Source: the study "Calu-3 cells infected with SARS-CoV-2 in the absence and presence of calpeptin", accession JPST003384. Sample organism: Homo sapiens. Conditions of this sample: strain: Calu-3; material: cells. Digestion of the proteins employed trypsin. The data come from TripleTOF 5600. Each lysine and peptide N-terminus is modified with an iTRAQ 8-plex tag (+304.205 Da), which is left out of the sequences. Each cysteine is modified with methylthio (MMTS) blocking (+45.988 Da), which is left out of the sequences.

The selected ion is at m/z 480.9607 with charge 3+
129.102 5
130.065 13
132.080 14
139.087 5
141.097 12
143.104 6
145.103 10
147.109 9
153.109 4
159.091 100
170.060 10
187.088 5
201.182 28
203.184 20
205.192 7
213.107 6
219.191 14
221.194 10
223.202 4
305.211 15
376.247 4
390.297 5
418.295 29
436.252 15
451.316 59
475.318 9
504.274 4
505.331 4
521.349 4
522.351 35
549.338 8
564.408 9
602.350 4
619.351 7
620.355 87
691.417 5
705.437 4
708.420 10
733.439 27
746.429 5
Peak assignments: 159.09 = immonium W | 305.21 = intact tag | 390.30 = a1 | 418.30 = b1 | 451.32 = y1 | 505.33 = b2 | 522.35 = y2 | 602.35 = b3-H2O | 620.36 = b3 | 691.42 = y3-NH3 | 705.44 = a4 | 708.42 = y3 | 733.44 = b4
Proposed sequence: LSDIWAK (0.99)
Modifications: only the fixed ones
Monoisotopic mass: 1439.8598 Da
Error: +0.3 ppm
Explained intensity: 61%
Bonds covered: 6 of 6
Protein match: 7-dehydrocholesterol reductase (DHCR7, Q9UBM7)
Location: 82-88
Residues the ladder does not order: none